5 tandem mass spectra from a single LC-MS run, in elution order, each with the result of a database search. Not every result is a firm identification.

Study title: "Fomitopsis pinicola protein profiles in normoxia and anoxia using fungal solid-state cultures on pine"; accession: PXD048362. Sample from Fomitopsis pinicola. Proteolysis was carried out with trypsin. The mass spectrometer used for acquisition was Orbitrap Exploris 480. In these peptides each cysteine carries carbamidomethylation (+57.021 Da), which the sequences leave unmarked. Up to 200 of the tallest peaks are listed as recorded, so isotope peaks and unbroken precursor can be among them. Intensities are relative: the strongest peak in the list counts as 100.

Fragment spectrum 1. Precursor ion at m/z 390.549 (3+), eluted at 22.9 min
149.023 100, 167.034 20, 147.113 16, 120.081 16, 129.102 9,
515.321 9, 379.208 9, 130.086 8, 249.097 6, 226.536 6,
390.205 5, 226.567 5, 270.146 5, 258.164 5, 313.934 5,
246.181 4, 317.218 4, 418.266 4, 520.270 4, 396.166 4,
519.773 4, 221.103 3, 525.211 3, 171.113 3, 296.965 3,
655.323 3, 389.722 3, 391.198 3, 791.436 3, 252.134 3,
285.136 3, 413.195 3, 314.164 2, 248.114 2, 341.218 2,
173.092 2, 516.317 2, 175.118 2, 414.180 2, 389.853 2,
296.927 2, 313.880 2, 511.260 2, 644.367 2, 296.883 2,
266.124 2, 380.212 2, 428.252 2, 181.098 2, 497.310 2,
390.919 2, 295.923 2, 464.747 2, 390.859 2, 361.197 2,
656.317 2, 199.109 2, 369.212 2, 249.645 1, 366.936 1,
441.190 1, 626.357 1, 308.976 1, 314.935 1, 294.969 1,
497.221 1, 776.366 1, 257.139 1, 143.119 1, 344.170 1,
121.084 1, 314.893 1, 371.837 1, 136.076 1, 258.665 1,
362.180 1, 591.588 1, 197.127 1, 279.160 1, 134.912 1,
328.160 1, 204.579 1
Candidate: LQHFEPTAVK (confidence 0.99)
Share of listed intensity explained: 37%
Bond coverage: 8 of 9
Precursor neutral mass: 1168.625 Da
Peak annotations: {"147.11": "y1+", "246.18": "y2+", "317.22": "y3+", "418.27": "y4+", "515.32": "y5+", "258.16": "y5++", "644.37": "y6+", "791.44": "y7+", "464.75": "y8++", "379.21": "b3+", "655.32": "b5+", "328.16": "b5++", "129.10": "y1-H2O+", "130.09": "y1-NH3+", "497.31": "y5-H2O+", "249.65": "y5-NH3++", "626.36": "y6-H2O+", "519.77": "y9-H2O++", "520.27": "y9-NH3++", "361.20": "b3-H2O+", "362.18": "b3-NH3+", "252.13": "internal PTA-H2O", "270.15": "internal PTA", "369.21": "internal PTAV", "396.17": "internal HFE-H2O", "413.20": "internal QHF", "414.18": "internal HFE", "120.08": "imm F", "121.08": "imm F 13C", "258.67": "y5++ 13C", "380.21": "b3+ 13C"}

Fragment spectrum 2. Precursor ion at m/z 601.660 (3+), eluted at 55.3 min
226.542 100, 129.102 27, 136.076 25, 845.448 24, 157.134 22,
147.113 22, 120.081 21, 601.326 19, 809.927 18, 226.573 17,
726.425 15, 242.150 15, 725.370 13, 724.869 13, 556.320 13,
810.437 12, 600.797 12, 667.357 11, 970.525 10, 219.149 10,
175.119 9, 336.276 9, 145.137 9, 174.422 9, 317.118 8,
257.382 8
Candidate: IAGIDTYVARPAELGEK (confidence 0.90)
Share of listed intensity explained: 42%
Bond coverage: 7 of 16
Precursor neutral mass: 1801.958 Da
Peak annotations: {"147.11": "y1+", "970.53": "y9+", "667.36": "y12++", "724.87": "y13++", "809.93": "y15++", "845.45": "y16++", "242.15": "b3+", "129.10": "y1-H2O+", "725.37": "y7-H2O+", "157.13": "a2+", "136.08": "imm Y"}

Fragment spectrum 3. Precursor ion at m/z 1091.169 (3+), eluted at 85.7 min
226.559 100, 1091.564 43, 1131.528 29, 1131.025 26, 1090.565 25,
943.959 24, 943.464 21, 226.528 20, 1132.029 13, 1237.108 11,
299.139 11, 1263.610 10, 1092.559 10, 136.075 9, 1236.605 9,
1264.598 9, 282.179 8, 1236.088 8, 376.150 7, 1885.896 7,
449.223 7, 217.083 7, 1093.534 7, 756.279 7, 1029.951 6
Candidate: YYTDSGNPLPYDPWTTHGISVSELEACAK (confidence 0.60)
Precursor neutral mass: 3270.485 Da
Peak annotations: {"449.22": "y4+", "1093.53": "y10+", "1263.61": "y12+", "1885.90": "y17+", "943.46": "y17++", "1131.03": "y20++", "1236.09": "y22++", "299.14": "a2+", "376.15": "internal PYD", "136.08": "imm Y", "943.96": "y17++ 13C", "1131.53": "y20++ 13C", "1132.03": "y20++ 13C2"}

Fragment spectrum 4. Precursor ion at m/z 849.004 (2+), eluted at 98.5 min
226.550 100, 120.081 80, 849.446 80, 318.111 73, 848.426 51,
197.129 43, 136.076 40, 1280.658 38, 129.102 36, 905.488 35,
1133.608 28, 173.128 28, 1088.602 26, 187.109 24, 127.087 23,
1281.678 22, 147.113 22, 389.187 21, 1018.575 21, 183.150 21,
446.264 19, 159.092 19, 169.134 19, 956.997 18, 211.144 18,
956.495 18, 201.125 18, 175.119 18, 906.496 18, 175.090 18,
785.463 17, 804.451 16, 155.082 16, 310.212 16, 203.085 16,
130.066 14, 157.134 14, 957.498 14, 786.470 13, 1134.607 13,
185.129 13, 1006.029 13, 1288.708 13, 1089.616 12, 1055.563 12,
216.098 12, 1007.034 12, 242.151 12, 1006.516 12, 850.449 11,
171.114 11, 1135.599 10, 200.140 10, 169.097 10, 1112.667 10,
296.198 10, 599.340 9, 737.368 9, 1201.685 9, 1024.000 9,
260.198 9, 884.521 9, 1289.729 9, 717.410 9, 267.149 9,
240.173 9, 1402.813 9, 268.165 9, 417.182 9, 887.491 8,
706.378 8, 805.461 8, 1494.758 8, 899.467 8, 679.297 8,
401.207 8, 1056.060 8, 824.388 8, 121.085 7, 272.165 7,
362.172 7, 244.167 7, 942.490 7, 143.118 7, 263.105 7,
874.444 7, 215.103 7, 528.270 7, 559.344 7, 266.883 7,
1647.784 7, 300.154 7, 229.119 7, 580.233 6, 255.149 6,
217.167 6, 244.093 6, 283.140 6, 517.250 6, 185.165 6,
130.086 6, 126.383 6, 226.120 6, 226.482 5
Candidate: VPVLSLGGWLTIGGTVK (confidence 0.90)
Share of listed intensity explained: 12%
Bond coverage: 6 of 16
Precursor neutral mass: 1695.993 Da
Peak annotations: {"147.11": "y1+", "1088.60": "y11+", "1201.69": "y12+", "1288.71": "y13+", "197.13": "b2+", "296.20": "b3+", "129.10": "y1-H2O+", "130.09": "y1-NH3+", "169.13": "a2+", "159.09": "imm W"}

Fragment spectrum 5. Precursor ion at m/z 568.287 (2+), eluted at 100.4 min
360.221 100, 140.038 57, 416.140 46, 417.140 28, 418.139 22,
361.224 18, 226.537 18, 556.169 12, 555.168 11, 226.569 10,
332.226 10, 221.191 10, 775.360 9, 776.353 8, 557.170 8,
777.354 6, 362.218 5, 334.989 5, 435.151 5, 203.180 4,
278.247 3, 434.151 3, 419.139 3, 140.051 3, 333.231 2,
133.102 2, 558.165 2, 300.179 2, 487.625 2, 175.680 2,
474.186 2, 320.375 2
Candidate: SRQM(+15.99)WANVK (confidence 0.40)
Precursor neutral mass: 1134.559 Da
Peak annotations: {"360.22": "y3+", "776.35": "b6+", "361.22": "y3+ 13C", "777.35": "b6+ 13C"}